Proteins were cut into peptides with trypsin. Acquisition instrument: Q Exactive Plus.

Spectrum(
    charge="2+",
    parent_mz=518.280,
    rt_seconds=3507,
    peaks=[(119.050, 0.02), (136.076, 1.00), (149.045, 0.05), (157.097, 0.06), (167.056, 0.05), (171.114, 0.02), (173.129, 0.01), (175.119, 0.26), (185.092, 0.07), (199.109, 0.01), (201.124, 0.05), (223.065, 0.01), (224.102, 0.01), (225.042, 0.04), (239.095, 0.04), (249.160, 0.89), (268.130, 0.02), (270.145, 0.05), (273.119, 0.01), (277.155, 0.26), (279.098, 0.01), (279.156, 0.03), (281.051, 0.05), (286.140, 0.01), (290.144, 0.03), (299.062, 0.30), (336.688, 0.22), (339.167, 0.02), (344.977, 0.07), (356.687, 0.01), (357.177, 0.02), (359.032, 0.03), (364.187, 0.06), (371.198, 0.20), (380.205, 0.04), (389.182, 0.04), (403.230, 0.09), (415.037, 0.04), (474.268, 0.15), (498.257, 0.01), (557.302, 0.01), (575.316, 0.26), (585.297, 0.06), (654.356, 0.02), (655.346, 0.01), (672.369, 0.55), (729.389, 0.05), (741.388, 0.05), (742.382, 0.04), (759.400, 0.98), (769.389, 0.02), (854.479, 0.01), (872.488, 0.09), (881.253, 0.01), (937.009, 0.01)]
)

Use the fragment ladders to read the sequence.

Precursor (2+) at m/z 518.280: neutral mass 1034.545 Da.

Take water plus a proton (19.018) as the start and read the y series from the C-terminus:
y1 175.119: +156.101 = R
y2 290.144: +115.025 = D
y3 403.230: +113.086 = L/I
y4 474.268: +71.038 = A
y5 575.316: +101.048 = T
y6 672.369: +97.053 = P
y7 759.400: +87.031 = S
y8 872.488: +113.088 = L/I
Mass difference, last y ion to MH+: 163.06 = Y

From the N-terminus, the b series, with one proton (1.007) as its origin:
b2 277.155: +276.148 = possibly L/I + Y (order not shown)
b3 364.187: +87.032 = S

Peptide: YLSPTALDR | calculated mass: 1034.540 Da. The ladders do not distinguish L from I.

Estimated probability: 99%
Identified fragments:
136.08,imm Y
157.10,int SP-CO
171.11,int PT-CO
173.13,int LS-CO
175.12,y(1)
185.09,int SP
199.11,int PT
201.12,int LS
249.16,a(2)
268.13,int SPT-H2O
270.15,int PTA
273.12,y(2)-NH3
277.16,b(2)
279.16,y(5)-H2O²⁺
286.14,int SPT
290.14,y(2)
336.69,y(6)²⁺
357.18,int SPTA
364.19,b(3)
371.20,y(7)-H2O²⁺
380.21,y(7)²⁺
403.23,y(3)
474.27,y(4)
498.26,int PTALD
557.30,y(5)-H2O
575.32,y(5)
654.36,y(6)-H2O
655.35,y(6)-NH3
672.37,y(6)
741.39,y(7)-H2O
759.40,y(7)
854.48,y(8)-H2O
872.49,y(8)